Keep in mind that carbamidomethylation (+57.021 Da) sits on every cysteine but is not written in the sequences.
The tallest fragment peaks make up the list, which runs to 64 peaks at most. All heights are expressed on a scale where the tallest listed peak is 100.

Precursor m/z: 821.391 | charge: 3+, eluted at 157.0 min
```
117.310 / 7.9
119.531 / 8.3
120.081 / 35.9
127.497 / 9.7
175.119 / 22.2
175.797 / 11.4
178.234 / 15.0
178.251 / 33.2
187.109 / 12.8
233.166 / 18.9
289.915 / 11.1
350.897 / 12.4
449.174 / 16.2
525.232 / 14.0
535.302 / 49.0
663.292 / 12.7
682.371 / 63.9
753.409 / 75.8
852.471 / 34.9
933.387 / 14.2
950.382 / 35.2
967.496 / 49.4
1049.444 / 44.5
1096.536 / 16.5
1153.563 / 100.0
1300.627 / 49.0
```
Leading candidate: IAM[+15.9949]ETDDSAVLFGEDVAFGGVFR (prob. 99%)
Explained intensity: 74%
Cleavages seen: 11 of 22
Organism: Caenorhabditis elegans
Observed mass: 2461.151 Da
Fragment ions:
y1	175.119
y5	535.302
y6	682.371
y7	753.409
y8	852.471
y9	967.496
y10	1096.536
y11	1153.563
y12	1300.627
b9	950.382
b10	1049.444
imm(F)	120.081

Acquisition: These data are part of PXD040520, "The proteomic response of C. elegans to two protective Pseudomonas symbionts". Sample species: Caenorhabditis elegans. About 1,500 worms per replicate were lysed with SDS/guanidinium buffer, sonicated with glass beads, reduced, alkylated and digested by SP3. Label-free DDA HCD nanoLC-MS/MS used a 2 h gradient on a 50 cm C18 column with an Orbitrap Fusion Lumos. Recorded for this sample: material: whole body; genotype: wild type; treatment: Escherichia coli OP50 (control); time: 12 h post L4 (young adult); medium: peptone-free medium plates. The enzyme used for digestion was trypsin. Setup: Orbitrap Fusion Lumos, HCD.